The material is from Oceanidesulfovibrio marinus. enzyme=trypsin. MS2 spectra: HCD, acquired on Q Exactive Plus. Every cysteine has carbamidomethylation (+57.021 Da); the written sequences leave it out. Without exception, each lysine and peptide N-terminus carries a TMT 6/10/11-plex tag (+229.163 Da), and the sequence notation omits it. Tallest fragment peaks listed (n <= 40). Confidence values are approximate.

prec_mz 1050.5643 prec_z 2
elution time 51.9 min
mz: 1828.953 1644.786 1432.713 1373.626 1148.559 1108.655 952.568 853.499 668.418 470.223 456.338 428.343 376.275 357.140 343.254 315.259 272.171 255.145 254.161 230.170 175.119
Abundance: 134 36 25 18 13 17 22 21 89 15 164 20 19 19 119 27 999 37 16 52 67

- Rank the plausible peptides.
  LLPDGQVGVSFEELDPR
Assignment confidence: high

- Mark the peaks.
  y1+ 175.119
whole tag 230.170
y2-H2O+ 254.161
y2-NH3+ 255.145
y2+ 272.171
a1+ 315.259
b1+ 343.254
a2+ 428.343
b2+ 456.338
b4+ 668.418
b6+ 853.499
b7+ 952.568
b9+ 1108.655
y10+ 1148.559
y13+ 1432.713
y15+ 1644.786
b15+ 1828.953

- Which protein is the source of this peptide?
  PilZ domain-containing protein (DQK91_13280, A0A6P1ZEU0), residues 83 to 99.

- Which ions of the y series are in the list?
  y1, y2, y10, y13 and y15.

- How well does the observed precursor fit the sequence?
  The mass error is +1.8 ppm, as the calculated m/z is 1050.5624.